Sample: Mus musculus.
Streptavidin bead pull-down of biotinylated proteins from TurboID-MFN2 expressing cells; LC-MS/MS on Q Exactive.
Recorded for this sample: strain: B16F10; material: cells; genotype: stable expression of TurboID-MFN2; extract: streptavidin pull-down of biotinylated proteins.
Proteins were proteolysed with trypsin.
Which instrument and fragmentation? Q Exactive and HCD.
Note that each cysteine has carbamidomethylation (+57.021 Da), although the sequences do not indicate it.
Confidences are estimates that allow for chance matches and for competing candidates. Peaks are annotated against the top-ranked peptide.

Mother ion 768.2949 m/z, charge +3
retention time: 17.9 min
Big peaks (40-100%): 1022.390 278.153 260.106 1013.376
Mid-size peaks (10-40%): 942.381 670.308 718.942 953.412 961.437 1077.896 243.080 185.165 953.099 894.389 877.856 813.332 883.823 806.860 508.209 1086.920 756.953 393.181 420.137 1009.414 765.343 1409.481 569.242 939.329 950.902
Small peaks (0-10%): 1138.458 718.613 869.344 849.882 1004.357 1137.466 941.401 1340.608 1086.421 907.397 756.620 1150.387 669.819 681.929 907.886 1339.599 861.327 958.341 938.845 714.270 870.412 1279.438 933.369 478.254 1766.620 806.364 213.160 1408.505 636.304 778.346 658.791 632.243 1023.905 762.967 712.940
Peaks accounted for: 278.153 [y2], 393.181 [y3], 508.209 [y4], 636.304 [y5], 765.343 [y6], 894.389 [y7], 1009.414 [y8], 1137.466 [y10], 569.242 [y10(2+)], 813.332 [y14(2+)], 877.856 [y15(2+)], 942.381 [y16(2+)], 1022.390 [y17(2+)], 681.929 [y17(3+)], 1086.421 [y18(2+)], 260.106 [b2], 420.137 [b3], 1409.481 [b12], 1013.376 [b17(2+)], 869.344 [y15-NH3(2+)], 933.369 [y16-H2O(2+)], 1077.896 [y18-NH3(2+)], 243.080 [b2-NH3], 1004.357 [b17-H2O(2+)], 1086.920 [y18(2+) isotope]
Ranked matches:
1) MQCEEGRCDGADEEKDDMK [firm, 99%]
Modified residues: only the fixed ones
Calculated mass: 2301.8606 Da
Error: +1.0 ppm
Share of listed intensity explained: 55%
Taxon: Mus musculus